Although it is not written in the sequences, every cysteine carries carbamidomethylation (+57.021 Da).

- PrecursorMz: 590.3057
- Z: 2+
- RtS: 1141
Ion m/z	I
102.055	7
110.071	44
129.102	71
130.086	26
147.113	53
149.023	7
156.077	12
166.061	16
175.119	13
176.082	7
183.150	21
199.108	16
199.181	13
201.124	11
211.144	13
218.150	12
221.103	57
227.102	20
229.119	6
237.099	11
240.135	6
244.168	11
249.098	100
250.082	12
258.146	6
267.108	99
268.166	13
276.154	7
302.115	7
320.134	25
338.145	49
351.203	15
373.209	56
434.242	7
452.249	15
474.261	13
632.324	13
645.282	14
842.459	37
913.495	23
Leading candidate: EHAPLGTTPEK (high, 99%)
Modifications: none | Molecular formula: C51H82N14O18 | Calculated mass: 1178.5932 Da | Precursor mass error: +3.1 ppm | Explained intensity: 74% | Bonds covered: 7 of 10 | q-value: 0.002 | Measured neutral mass: 1178.597 Da | Residues the ladder does not order: E1-H2, P4-L5, G6-T7
Matched peaks: 147.113 (y1), 276.154 (y2), 373.209 (y3), 474.261 (y4), 632.324 (y6), 842.459 (y8), 913.495 (y9), 267.108 (b2), 338.145 (b3), 129.102 (y1-H2O), 130.086 (y1-NH3), 258.146 (y2-H2O), 249.098 (b2-H2O), 320.134 (b3-H2O), 102.055 (a1), 183.150 (internal-PL-CO), 199.108 (internal-TP), 211.144 (internal-PL), 227.102 (internal-PE), 268.166 (internal-PLG), 110.071 (imm. H)

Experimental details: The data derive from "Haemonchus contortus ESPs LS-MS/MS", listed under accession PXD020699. The sample was sourced from Haemonchus contortus. Sample conditions: material: excretory-secretory products. Cleaved with trypsin. The instrument in this experiment was Q Exactive; ions were fragmented by HCD.